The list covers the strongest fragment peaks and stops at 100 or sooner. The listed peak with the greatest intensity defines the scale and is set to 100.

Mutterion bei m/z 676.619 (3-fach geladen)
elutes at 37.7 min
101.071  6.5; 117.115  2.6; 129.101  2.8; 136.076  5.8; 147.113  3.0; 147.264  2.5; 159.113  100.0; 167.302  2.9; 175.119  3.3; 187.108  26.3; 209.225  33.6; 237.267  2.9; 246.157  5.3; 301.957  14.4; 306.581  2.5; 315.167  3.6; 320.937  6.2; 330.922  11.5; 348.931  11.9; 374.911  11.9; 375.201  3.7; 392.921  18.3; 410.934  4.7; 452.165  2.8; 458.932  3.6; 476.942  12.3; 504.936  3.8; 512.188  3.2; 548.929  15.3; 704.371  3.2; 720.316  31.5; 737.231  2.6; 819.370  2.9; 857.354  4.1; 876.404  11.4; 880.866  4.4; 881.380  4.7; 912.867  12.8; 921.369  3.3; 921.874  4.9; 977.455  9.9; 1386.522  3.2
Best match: SVQC[Carbamidomethyl]YM[Oxidation]HETGVSEEEAR
Estimated confidence: 99%
Modifications: carbamidomethylation on C4 and oxidation on M6 | Backbone bonds with an ion: 9 of 16 | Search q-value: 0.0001 | Observed mass: 2026.835 Da | Stretches of unproven order: S1-V2, C4-E8, S12-E14
Labelled peaks: y1 (175.119), y2 (246.157), y3 (375.201), y6 (720.316), y7 (819.370), y8 (876.404), y9 (977.455), y14(2+) (857.354), y15(2+) (921.369), b2 (187.108), b3 (315.167), y15-NH3(2+) (912.867), a2 (159.113), imm(Q) (101.071), imm(Y) (136.076), y15(2+) M+1 (921.874)

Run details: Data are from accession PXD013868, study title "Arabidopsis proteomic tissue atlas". Organism of origin: Arabidopsis thaliana. The sample: strain: Columbia-0; genotype: wild type. Digested with trypsin. Instrument: Q Exactive HF, HCD.